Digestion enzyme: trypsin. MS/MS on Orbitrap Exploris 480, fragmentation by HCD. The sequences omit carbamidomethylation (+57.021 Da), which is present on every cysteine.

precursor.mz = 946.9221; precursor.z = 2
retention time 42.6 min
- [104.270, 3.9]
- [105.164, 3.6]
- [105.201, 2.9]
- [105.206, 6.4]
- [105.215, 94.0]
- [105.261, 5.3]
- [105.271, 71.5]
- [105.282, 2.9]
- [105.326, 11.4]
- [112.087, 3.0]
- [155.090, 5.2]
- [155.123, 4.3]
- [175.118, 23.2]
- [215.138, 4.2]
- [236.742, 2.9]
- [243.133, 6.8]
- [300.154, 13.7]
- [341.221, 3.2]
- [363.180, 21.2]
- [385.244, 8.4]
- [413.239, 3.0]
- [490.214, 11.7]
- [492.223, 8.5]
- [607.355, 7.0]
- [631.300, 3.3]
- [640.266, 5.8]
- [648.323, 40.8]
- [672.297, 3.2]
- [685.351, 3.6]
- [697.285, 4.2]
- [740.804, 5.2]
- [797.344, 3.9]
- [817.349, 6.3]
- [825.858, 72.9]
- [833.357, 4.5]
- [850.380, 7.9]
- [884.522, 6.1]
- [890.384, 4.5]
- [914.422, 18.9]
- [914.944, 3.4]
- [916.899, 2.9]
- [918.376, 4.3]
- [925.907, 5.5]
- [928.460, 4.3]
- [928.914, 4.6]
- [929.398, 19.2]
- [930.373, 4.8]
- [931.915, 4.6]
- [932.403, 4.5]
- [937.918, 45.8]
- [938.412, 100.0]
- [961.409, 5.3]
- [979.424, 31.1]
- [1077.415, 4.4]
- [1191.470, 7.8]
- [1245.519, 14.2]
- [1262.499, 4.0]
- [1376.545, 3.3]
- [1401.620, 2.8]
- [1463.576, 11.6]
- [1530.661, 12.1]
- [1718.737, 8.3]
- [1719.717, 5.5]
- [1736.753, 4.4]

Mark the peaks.
175.118 [y1 +R] | 363.180 [y3 +GM] | 492.223 [y4 +E] | 648.323 [y5 +R] | 850.380 [y7 +SD] | 979.424 [y8 +E] | 490.214 [y8(2+)] | 640.266 [y11(2+) +AND] | 697.285 [y12(2+) +N] | 740.804 [y13(2+) +S] | 797.344 [y14(2+) +I] | 825.858 [y15(2+) +G] | 890.384 [y16(2+) +E] | 243.133 [b2 +IE] | 300.154 [b3 +G] | 413.239 [b4 +I] | 685.351 [b7 +SNA] | 914.422 [b9 +ND] | 1245.519 [b12 +ESD] | 1401.620 [b13 +R] | 1530.661 [b14 +E] | 1718.737 [b16 +GM] | 631.300 [y5-NH3] | 833.357 [y7-NH3] | 961.409 [y8-H2O] | 1077.415 [y9-NH3] | 1191.470 [y10-NH3] | 1262.499 [y11-NH3] | 1376.545 [y12-NH3] | 1463.576 [y13-NH3] | 817.349 [y15-NH3(2+)] | 215.138 [a2] | 385.244 [a4] | 937.918 [parent-H2O(2+)] | 938.412 [parent-NH3(2+)] | 112.087 [immonium R-NH3]

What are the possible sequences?
IEGISNANDESDREGMR [99%]